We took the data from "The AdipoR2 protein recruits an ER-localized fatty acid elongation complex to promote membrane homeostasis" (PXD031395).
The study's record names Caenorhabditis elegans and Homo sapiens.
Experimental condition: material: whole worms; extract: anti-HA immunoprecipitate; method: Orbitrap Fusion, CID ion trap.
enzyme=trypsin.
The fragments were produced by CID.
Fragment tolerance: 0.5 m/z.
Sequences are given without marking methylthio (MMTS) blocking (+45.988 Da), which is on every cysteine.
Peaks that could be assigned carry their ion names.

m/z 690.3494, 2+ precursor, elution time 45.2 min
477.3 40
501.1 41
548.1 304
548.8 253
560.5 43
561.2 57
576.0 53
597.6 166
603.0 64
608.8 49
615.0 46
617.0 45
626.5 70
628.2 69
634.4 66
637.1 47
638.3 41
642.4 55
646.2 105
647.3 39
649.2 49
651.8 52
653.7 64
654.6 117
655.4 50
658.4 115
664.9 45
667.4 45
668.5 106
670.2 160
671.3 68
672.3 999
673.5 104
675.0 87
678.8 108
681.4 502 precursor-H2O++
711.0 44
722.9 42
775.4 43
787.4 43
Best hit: KIEDKCDEILK
How sure: fairly confident
Modifications: only the fixed ones
Precursor error: +0.5 ppm
Intensity explained: 11%
Bond coverage: 0 of 10
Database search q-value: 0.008
Taxon: Caenorhabditis elegans
Measured neutral mass: 1378.684 Da
Order not shown by the fragments: K1-K11